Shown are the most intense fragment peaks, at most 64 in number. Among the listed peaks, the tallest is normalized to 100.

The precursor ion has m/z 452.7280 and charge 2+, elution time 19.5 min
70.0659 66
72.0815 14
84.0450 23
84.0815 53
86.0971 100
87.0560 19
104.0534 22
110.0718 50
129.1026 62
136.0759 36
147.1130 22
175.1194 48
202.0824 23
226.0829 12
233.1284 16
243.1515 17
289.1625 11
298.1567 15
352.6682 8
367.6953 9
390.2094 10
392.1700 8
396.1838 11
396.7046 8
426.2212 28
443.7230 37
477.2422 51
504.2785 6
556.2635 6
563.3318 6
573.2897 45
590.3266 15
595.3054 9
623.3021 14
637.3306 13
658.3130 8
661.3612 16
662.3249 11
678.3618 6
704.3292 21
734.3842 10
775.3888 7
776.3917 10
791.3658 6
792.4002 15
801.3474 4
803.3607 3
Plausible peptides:
- QDALSSQR (confidence 0.99)
PTMs: none | Molecular formula: C35H61N13O15 | Mass error: +0.5 ppm | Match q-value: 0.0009 | Protein match: RNA-binding protein 7 (Rbm7, Q9CQT2) | Observed mass: 903.441 Da | Residues whose order the peaks leave open: S6-Q7
Explained peaks:
70.0659 66 ?
72.0815 14 ?
84.0450 23 imm. Q-NH3
84.0815 53 ?
86.0971 100 imm. L/I
87.0560 19 ?
104.0534 22 ?
110.0718 50 ?
129.1026 62 ?
136.0759 36 ?
147.1130 22 ?
175.1194 48 y(1)
202.0824 23 ?
226.0829 12 b(2)-H2O
233.1284 16 ?
243.1515 17 ?
289.1625 11 ?
298.1567 15 ?
352.6682 8 ?
367.6953 9 ?
390.2094 10 y(3)
392.1700 8 ?
396.1838 11 ?
396.7046 8 ?
426.2212 28 ?
443.7230 37 prec-H2O²⁺
477.2422 51 y(4)
504.2785 6 ?
556.2635 6 ?
563.3318 6 ?
573.2897 45 ?
590.3266 15 y(5)
595.3054 9 ?
623.3021 14 ?
637.3306 13 ?
658.3130 8 ?
661.3612 16 y(6)
662.3249 11 ?
678.3618 6 ?
704.3292 21 ?
734.3842 10 ?
775.3888 7 ?
776.3917 10 y(7)
791.3658 6 ?
792.4002 15 ?
801.3474 4 ?
803.3607 3 ?

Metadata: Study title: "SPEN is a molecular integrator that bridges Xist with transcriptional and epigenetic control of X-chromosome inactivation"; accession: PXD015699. The sample was sourced from Mus musculus. Experimental condition: material: nuclear extract; extract: GFP-trap immunoprecipitate. Protein digestion was performed with trypsin. Mass spectrometer: Q Exactive HF-X. Fragmentation method: HCD.